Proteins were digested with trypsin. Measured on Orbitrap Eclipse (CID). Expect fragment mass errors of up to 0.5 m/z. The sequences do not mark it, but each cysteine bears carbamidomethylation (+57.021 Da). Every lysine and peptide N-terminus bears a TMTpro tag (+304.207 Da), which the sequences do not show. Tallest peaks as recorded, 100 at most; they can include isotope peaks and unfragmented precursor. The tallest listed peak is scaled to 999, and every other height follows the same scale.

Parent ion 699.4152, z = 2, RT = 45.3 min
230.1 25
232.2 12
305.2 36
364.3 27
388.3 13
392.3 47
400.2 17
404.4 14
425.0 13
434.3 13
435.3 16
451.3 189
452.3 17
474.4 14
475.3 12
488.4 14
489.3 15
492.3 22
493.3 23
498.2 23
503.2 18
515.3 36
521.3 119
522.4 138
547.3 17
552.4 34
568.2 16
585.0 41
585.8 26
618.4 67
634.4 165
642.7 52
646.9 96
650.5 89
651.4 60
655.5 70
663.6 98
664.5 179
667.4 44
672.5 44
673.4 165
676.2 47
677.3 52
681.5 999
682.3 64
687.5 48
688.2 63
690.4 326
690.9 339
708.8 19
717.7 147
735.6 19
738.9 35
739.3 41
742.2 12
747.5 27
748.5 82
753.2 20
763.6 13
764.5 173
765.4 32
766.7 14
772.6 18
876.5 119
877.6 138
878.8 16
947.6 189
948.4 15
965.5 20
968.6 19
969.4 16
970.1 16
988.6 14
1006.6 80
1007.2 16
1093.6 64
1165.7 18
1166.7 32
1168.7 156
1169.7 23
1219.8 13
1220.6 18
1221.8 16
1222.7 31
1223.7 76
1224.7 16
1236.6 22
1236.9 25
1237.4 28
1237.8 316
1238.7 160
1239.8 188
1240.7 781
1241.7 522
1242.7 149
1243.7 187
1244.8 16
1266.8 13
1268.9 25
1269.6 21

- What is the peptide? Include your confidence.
  SEINQAK
Certainty: 99%

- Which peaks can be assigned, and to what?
  690.4: parent-H2O^2; 947.6: b6; 451.3: y1; 764.5: y4; 634.4: b3; 877.6: y5; 522.4: y2; 521.3: b2; 876.5: b5; 650.5: y3; 748.5: b4; 1006.6: y6; 392.3: b1; 765.4: y4 iso1; 364.3: a1; 747.5: y4-NH3; 493.3: a2; 452.3: y1 iso1; 878.8: y5 iso1

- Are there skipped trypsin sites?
  There are none.

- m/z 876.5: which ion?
  Ion: b5. m/z: 876.5. Corresponds to the first 5 residues (SEINQ), charge 1+.

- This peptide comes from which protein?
  Putative secreted protein (KY5_4348, A0A291QCX9), residues 196 to 202.